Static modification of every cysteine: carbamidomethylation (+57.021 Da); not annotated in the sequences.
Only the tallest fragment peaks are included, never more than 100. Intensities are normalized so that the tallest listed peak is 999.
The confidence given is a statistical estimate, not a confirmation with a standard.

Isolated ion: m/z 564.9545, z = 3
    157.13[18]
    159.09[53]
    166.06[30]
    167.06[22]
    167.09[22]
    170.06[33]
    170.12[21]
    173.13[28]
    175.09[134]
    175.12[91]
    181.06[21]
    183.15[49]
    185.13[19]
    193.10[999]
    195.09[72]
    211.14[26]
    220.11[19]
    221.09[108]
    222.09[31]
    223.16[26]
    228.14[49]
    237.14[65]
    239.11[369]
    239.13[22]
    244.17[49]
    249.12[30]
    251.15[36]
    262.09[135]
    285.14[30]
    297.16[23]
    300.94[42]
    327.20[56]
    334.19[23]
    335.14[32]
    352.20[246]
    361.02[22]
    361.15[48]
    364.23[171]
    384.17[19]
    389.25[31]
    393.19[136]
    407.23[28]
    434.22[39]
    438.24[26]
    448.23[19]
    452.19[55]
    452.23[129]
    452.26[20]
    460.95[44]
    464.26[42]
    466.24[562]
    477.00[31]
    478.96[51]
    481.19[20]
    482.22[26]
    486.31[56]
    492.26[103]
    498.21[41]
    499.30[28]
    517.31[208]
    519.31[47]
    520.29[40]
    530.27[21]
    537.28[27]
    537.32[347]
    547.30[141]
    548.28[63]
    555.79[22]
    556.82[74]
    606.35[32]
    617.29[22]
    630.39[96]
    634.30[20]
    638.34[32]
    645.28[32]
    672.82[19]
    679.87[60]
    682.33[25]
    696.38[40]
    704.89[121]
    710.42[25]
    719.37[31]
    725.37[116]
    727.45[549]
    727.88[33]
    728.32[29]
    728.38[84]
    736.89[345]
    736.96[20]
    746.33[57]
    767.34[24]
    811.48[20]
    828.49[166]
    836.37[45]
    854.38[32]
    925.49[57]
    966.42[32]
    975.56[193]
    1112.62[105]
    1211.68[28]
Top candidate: GYNM[Oxidation]VHFTPLQK[hydroxyisobutyryl]R
How sure: 90%
Other contenders: none in contention
PTMs: oxidation on M4 and hydroxyisobutyrylation on K12
Calculated mass: 1691.8454 Da
Observed mass: 1691.842 Da
Assigned peaks:
175.12: y1
183.15: internal-PL-CO
193.10: a2
211.14: internal-PL
221.09: b2
237.14: internal-VH
249.12: internal-FT
262.09: internal-NM[Oxidation]
285.14: internal-HF
335.14: b3
361.15: internal-NM[Oxidation]V
364.23: y5^2
384.17: internal-M[Oxidation]VH
389.25: y2
498.21: internal-NM[Oxidation]VH
499.30: y3-H2O
517.31: y3
556.82: y8^2
606.35: y9^2
630.39: y4
679.87: y10^2
704.89: y11-CH4SO^2
710.42: y5-NH3
727.45: y5
727.88: y11-H2O^2
728.38: y11-NH3^2
736.89: y11^2
828.49: y6
966.42: b8
975.56: y7
1112.62: y8
1211.68: y9

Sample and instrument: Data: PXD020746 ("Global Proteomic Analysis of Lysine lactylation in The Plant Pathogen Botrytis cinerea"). Sample details: organism: Botrytis cinerea; strain: B05.10; material: mycelium; genotype: wild type; medium: YEPD; extract: anti-lactyllysine enriched tryptic peptides. Proteins were cut into peptides with trypsin. Mass spectrometer Q Exactive HF, fragmentation HCD.